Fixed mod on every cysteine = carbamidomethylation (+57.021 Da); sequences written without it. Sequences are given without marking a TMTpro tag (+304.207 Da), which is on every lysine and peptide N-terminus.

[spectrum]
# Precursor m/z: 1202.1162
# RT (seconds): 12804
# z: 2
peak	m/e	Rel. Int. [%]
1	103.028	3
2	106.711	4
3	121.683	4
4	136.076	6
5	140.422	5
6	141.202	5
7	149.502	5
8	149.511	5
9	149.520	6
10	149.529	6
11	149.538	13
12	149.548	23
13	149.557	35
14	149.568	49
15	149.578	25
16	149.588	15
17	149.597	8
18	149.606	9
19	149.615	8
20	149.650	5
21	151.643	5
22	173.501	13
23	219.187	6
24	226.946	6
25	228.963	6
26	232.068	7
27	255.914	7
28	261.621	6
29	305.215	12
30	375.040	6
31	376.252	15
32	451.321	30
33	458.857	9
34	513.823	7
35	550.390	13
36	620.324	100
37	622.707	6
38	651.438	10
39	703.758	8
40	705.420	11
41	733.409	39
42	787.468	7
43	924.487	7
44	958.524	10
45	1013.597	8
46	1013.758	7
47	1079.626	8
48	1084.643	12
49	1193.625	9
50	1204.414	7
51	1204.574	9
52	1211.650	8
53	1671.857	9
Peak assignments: {"305.215": "cleaved tag", "376.252": "b1", "451.321": "y1", "550.390": "y2", "620.324": "b3", "651.438": "y3", "733.409": "b4", "958.524": "b6", "1013.597": "y6", "1084.643": "y7", "1193.625": "precursor-NH3 2+", "1204.574": "b8"}
Proposed sequence: AEDIPQMDDAFSQTVK (good, 90%)
PTMs: only the fixed ones; Monoisotopic mass: 2402.2285 Da; Precursor mass error: -4.4 ppm; Bonds covered: 10 of 15; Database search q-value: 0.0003; Protein: Myoferlin (Myof, Q69ZN7); Protein's organism: Mus musculus; Order not fixed by the main ion series: E2-D3, P5-Q6, M7-D8, F11-Q13

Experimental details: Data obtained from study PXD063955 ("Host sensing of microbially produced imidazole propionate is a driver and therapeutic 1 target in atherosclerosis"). This sample is of Mus musculus origin. The digesting enzyme was trypsin. For these measurements the instrument was Orbitrap Fusion and fragmentation was done by HCD.